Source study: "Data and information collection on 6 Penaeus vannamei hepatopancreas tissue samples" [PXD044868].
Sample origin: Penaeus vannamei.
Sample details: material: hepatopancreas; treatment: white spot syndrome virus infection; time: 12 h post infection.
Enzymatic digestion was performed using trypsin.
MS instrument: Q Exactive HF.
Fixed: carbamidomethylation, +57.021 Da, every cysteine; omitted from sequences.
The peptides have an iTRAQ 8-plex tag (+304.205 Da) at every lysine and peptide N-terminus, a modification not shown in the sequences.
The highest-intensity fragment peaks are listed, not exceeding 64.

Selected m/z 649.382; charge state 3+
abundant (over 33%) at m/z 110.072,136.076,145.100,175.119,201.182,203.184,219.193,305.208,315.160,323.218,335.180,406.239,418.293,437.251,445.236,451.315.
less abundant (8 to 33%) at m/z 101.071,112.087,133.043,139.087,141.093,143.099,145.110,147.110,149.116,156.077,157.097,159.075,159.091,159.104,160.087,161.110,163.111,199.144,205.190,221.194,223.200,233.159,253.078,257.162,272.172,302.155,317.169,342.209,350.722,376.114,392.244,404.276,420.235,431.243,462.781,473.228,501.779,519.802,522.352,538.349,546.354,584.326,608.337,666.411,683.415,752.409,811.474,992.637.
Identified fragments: 451.315: y1 | 538.349: y2 | 666.411: y3 | 418.293: b1 | 546.354: b2 | 683.415: b3 | 342.209: b3^2+ | 811.474: b4 | 406.239: b4^2+ | 462.781: b5^2+ | 519.802: b6^2+ | 584.326: b7^2+ | 101.071: Imm-Q | 110.072: Imm-H
Possible sequences:
1. LQHQINEIQSK: confident
PTMs: only the fixed ones
Formula: C71[13C]14H144N24[15N]2O25
Calculated mass: 1945.1206 Da
Explained intensity: 25%
Bonds covered: 10 of 10
Protein: Putative myosin heavy chain, muscle-like (C7M84_008710, A0A3R7P1J2)
Location: 15-25
Species: Penaeus vannamei
Termini: one end was not made by the enzyme